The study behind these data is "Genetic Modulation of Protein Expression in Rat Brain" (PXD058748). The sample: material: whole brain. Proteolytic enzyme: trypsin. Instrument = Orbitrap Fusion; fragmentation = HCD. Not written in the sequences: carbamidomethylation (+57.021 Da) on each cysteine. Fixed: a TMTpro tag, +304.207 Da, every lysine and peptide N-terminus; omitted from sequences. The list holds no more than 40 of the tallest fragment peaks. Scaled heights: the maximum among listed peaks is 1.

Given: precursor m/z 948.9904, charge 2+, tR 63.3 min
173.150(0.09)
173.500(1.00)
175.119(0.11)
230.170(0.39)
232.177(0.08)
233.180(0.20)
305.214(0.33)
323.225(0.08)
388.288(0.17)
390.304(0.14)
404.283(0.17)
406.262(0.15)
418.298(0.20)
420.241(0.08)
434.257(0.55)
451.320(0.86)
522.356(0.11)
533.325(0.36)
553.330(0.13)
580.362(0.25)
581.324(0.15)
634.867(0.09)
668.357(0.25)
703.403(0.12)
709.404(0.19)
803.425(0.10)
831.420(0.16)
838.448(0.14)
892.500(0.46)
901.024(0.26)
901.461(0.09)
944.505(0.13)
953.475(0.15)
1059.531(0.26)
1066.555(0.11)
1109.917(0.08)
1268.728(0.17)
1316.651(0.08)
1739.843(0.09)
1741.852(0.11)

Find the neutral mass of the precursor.
The calculation (m/z − 1.00728) × 2 returns 1895.966 Da.

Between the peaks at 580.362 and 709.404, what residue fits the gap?
The observed gap, 129.042, agrees with the residue mass of glutamate (E), 129.043.

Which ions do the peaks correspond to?
y1 +K 451.320 | y2 +E 580.362 | y3 +E 709.404 | y4 +E 838.448 | y5 +D 953.475 | y6 +L 1066.555 | y8 +SY 1316.651 | b1 +E 434.257 | b2 +F 581.324 | b3 +S 668.357 | b4 +Y 831.420 | b5 +L 944.505 | b6 +D 1059.531 | a1 406.262 | a2 553.330 | a4 803.425 | whole tag 305.214

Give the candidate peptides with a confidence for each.
EFSYLDEEEK, probability 99%

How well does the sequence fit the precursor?
Since the calculated m/z is 948.9898, the error works out to +0.7 ppm.